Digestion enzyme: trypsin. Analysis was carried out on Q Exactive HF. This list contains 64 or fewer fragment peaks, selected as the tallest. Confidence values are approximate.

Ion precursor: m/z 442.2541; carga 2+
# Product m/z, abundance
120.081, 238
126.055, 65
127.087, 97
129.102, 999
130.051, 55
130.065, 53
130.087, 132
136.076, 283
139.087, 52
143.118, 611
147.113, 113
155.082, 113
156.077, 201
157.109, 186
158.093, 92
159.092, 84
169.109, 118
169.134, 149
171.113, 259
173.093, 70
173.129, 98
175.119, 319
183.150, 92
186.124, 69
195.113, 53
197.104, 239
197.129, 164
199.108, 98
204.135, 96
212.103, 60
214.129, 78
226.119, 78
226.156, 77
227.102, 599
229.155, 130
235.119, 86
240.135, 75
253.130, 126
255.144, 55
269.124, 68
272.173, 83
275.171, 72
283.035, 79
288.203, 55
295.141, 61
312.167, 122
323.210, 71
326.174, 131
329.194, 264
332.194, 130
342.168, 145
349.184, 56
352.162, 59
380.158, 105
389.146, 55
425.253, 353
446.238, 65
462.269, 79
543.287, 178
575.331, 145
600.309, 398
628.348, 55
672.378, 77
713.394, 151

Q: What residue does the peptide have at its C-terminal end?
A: Lysine, symbol K.

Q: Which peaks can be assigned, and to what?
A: 129.102: y1-H2O; 130.087: y1-NH3; 143.118: a2; 147.113: y1; 171.113: b2; 186.124: y2-H2O; 204.135: y2; 269.124: int. GPN; 275.171: y3; 323.210: b4-H2O; 332.194: y4; 446.238: y5; 543.287: y6; 600.309: y7; 713.394: y8

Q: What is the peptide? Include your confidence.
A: AVIGPNGAGK 0.99

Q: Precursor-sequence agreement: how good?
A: theoretical_mz=442.2534; error=+1.5 ppm.